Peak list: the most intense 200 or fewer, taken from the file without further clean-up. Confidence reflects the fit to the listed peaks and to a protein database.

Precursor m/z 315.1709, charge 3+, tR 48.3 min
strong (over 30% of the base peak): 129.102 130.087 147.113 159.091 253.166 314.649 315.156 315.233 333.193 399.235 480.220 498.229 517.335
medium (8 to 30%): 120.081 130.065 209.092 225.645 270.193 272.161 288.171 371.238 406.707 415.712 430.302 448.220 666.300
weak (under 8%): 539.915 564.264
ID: LREPDWK
Est. probability: 99%
Alternatives: none found
Modifications: none
Formula: C43H66N12O12
Monoisotopic mass: 942.4923 Da
Mass error: -1.5 ppm
Share of listed intensity explained: 49%
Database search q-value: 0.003
Annotated peaks: 129.102 -> y1-H2O | 130.087 -> y1-NH3 | 147.113 -> y1 | 159.091 -> imm(W) | 253.166 -> b2-NH3 | 270.193 -> b2 | 333.193 -> y2 | 371.238 -> a3 | 399.235 -> b3 | 406.707 -> y6-H2O^2 | 415.712 -> y6^2 | 448.220 -> y3 | 498.229 -> REPD internal

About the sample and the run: Sample organism: Homo sapiens. Recorded for this sample: strain: MDA-MB-231; material: cell lysate; extract: RNA pull-down with biotinylated antisense probe, on-bead tryptic digest. Protease for the digest: trypsin. Mass spectrometer: Orbitrap Exploris 480. Fragmentation method: HCD.